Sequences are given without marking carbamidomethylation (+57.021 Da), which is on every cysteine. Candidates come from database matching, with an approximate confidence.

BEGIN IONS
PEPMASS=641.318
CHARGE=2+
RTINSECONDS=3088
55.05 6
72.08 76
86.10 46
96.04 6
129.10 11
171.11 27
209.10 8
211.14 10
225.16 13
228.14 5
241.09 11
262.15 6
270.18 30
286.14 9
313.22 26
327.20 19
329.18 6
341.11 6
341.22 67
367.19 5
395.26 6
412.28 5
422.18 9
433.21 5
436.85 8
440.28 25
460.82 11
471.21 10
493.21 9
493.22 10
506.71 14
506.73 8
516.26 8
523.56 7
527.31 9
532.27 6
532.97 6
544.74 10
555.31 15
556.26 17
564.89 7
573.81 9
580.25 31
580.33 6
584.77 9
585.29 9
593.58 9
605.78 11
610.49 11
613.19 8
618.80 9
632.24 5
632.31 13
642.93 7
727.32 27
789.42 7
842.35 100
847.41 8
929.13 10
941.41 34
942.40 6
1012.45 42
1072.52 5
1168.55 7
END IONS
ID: IGVAVDFSACSR (high, 99%)
Calculated monoisotopic mass: 1280.6183 Da; Matched intensity: 68%; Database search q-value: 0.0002; Precursor neutral mass: 1280.621 Da; Order not fixed by the main ion series: S11-R12
Peak identities: 72.08 V immonium, 86.10 L/I immonium, 171.11 b2, 262.15 y2, 270.18 b3, 286.14 AVD internal, 313.22 a4, 327.20 GVAV internal, 341.22 b4, 422.18 y3, 440.28 b5, 471.21 y8(2+), 493.22 y4, 506.73 y9(2+), 555.31 b6, 556.26 y10(2+), 580.25 y5, 584.77 y11(2+), 632.31 parent-H2O(2+), 727.32 y6, 789.42 b8, 842.35 y7, 941.41 y8, 1012.45 y9, 1168.55 y11

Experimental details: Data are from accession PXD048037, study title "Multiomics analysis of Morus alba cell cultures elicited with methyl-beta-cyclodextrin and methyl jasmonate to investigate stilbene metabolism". Taxon: Morus alba. Sample conditions: material: suspension culture cells; extract: total protein, phenol extraction, tryptic digest; treatment: control (unelicited); time: 24 h. Digestion protease: trypsin. Measured on 6550 iFunnel Q-TOF LC/MS (CID).